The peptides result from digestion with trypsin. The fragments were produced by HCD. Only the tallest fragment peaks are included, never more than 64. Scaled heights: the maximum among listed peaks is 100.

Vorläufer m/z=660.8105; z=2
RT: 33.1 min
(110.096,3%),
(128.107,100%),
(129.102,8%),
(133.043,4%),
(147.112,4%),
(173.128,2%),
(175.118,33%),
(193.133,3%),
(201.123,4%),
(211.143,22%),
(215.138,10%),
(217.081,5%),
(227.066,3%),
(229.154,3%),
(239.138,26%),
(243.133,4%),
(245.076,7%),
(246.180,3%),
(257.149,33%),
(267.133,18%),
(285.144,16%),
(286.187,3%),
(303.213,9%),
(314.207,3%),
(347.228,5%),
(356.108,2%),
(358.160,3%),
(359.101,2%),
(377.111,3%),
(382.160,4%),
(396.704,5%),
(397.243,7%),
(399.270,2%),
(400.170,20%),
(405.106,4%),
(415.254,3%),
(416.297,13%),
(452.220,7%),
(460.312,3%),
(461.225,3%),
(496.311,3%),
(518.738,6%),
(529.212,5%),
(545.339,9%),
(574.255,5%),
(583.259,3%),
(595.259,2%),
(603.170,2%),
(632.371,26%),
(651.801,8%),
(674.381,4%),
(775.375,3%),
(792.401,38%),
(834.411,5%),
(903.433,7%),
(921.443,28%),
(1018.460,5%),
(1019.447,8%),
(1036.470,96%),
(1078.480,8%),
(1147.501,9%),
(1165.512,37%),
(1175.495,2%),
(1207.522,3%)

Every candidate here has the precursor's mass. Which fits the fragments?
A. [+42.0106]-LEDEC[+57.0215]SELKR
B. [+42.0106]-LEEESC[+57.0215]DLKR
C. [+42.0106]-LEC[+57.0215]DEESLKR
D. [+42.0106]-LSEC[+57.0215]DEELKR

A, which is [+42.0106]-LEDEC[+57.0215]SELKR.

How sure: 99%
Fragment assignments:
* 128.107 = a1
* 133.043 = immonium C(cam)
* 175.118 = y1
* 215.138 = internal EL-CO
* 217.081 = internal SE
* 227.066 = internal ED-H2O
* 243.133 = internal EL
* 245.076 = internal ED
* 257.149 = a2
* 267.133 = b2-H2O
* 285.144 = b2
* 286.187 = y2-NH3
* 303.213 = y2
* 359.101 = internal EC[+57.0215]S-H2O
* 377.111 = internal EC[+57.0215]S
* 382.160 = b3-H2O
* 396.704 = y6++
* 399.270 = y3-NH3
* 400.170 = b3
* 405.106 = internal DEC[+57.0215]
* 416.297 = y3
* 452.220 = y7-H2O++
* 461.225 = y7++
* 518.738 = y8++
* 529.212 = b4
* 545.339 = y4
* 574.255 = y9-H2O++
* 583.259 = y9++
* 632.371 = y5
* 651.801 = prec-H2O++
* 775.375 = y6-NH3
* 792.401 = y6
* 903.433 = y7-H2O
* 921.443 = y7
* 1018.460 = y8-H2O
* 1019.447 = y8-NH3
* 1036.470 = y8
* 1147.501 = y9-H2O
* 1165.512 = y9